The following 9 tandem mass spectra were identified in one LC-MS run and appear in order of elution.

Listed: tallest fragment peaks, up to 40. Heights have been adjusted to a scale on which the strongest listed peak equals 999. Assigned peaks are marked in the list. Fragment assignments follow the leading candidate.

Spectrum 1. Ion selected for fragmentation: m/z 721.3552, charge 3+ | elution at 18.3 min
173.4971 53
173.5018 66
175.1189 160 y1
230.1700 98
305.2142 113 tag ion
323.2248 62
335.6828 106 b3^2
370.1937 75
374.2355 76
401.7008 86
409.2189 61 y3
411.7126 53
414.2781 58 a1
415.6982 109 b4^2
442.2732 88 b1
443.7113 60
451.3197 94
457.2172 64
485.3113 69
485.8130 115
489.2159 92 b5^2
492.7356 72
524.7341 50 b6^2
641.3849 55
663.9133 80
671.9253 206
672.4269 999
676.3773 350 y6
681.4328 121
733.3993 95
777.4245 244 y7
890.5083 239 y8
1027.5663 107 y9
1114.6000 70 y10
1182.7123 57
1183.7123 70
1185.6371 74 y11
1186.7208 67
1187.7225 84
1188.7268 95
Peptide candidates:
#1 (+304.21)-HNNC(+57.02)M(+15.99)ASHLTPAVYAR: 99%
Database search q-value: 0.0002
Protein match: Creatine kinase U-type, mitochondrial (Ckmt1, P25809)

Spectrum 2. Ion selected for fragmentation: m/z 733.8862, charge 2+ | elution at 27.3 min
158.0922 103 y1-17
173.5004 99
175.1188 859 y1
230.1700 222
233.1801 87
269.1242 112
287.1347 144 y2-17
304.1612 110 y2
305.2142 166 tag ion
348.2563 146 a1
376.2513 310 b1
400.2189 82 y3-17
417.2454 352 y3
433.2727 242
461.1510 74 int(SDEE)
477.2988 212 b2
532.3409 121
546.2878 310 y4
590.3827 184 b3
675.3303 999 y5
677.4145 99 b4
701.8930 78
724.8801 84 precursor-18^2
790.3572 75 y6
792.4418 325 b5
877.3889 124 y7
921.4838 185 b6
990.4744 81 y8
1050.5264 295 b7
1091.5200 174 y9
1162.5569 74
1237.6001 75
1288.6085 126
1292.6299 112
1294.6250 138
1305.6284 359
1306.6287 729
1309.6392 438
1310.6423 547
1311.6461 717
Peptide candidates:
#1 (+304.21)-ATISDEEIER: 99%
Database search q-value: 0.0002
Protein match: Charged multivesicular body protein 2B (Chmp2b, A0A8I6AB52)

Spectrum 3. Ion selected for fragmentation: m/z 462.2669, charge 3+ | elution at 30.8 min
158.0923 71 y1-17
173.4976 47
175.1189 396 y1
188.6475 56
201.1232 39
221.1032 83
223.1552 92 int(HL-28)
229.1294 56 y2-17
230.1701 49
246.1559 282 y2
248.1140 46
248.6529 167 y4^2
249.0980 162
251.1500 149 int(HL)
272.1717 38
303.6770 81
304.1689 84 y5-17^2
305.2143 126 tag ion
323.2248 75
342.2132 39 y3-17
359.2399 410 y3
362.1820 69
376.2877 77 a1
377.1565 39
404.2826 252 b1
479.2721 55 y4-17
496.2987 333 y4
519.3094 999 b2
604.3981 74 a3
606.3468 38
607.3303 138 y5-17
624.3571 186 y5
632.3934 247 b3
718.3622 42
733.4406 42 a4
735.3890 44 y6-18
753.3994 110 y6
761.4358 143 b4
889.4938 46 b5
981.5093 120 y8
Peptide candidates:
#1 (+304.21)-VDLEQHLAR: 99%
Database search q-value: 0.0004

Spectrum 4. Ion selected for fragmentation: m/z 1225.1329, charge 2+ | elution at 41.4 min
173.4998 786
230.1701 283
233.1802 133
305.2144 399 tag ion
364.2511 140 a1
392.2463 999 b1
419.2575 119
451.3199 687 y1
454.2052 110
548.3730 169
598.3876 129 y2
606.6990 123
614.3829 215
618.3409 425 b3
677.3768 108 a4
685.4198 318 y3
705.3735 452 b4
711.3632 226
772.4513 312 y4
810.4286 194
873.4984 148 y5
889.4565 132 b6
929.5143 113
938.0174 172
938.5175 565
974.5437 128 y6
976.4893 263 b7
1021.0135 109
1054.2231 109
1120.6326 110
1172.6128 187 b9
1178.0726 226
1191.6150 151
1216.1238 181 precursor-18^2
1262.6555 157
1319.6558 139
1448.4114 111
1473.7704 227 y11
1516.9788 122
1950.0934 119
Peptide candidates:
#1 (+304.21)-SPESPSSPVSSETTSSFK(+304.21): 99%
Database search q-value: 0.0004
Protein match: A-kinase anchor protein 12 (Akap12, Q5QD51)

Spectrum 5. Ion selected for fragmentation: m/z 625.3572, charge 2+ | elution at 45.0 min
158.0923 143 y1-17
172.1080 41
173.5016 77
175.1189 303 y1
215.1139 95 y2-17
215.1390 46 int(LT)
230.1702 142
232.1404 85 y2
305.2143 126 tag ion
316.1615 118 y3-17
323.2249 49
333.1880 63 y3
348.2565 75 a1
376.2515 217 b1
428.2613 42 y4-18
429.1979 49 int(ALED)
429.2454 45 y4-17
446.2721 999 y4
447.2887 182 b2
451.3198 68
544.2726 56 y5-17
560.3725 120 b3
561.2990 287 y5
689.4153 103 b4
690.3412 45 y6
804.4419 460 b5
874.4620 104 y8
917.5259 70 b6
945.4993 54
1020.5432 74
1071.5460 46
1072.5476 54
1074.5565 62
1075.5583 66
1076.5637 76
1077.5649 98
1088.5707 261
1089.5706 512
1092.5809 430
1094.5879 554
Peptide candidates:
#1 (+304.21)-AALEDLTGR: 99%
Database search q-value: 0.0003
Protein match: Kinectin 1 (Ktn1, A0A8I6A4W2)

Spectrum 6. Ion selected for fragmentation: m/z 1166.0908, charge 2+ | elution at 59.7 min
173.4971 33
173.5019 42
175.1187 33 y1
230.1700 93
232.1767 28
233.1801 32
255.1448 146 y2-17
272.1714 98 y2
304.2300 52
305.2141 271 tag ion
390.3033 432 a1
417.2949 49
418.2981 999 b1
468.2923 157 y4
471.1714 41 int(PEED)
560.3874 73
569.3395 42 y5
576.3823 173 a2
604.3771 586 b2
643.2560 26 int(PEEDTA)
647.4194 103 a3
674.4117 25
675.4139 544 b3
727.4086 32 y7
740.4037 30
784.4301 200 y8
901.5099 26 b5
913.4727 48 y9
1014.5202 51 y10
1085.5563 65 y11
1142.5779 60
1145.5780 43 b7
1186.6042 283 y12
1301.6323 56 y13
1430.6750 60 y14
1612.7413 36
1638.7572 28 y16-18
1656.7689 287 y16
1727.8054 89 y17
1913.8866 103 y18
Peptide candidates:
#1 (+304.21)-LWAPEEDTATEGGTTPVPR: 99%
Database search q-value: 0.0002

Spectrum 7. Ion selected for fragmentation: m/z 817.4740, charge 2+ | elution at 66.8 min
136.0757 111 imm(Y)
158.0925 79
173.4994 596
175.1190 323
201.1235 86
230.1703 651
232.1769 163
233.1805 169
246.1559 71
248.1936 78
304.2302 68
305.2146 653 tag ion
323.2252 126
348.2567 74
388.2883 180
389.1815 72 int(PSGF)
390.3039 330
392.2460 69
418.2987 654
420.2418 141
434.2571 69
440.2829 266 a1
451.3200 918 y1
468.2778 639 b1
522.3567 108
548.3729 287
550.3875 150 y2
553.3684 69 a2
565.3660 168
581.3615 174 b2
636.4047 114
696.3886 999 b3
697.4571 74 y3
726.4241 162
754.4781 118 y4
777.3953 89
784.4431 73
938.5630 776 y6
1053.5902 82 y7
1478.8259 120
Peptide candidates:
#1 (+304.21)-YIDPSGFVK(+304.21): 99%
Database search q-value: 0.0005
Protein match: Ubiquitin carboxyl-terminal hydrolase 48 (Usp48, Q76LT8)

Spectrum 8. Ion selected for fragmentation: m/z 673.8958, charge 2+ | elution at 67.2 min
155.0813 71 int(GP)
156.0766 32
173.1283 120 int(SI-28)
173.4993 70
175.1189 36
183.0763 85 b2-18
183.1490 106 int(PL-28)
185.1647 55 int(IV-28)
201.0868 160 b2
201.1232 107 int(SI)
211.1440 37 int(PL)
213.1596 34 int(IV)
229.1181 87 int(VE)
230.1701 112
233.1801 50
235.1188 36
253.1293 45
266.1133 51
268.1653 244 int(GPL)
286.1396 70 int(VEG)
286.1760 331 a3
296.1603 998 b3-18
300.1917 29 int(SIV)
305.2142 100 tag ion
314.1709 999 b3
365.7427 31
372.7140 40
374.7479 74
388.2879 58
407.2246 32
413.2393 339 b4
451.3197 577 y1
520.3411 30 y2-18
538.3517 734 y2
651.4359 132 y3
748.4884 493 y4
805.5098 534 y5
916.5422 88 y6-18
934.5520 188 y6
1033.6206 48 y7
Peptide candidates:
#1 (+42.01)-ASIVEGPLSK(+304.21): 99%
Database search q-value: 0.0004
Protein match: Oxysterol-binding protein (Osbpl9, A0A8I6ANM6)

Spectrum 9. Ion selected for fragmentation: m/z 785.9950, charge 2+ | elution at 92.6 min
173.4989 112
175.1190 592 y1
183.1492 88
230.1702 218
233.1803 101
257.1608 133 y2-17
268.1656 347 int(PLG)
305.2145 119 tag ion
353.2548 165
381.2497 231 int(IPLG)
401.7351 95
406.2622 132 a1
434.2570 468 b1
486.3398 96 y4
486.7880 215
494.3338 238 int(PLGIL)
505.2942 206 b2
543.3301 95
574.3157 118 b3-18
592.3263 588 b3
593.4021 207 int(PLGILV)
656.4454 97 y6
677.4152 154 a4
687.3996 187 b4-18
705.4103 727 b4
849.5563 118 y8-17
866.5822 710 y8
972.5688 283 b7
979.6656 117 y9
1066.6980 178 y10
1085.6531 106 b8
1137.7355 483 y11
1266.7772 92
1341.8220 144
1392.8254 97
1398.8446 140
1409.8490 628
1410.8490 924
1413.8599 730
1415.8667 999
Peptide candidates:
#1 (+304.21)-EASIPLGILVVR: 99%
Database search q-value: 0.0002

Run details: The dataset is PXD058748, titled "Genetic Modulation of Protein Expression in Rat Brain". Sample organism: Rattus norvegicus. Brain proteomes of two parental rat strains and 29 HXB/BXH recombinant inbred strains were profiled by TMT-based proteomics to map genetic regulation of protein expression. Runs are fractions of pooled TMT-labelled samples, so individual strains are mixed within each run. Sample conditions: material: whole brain. Proteolytic enzyme: trypsin. Which instrument and fragmentation? Orbitrap Fusion and HCD.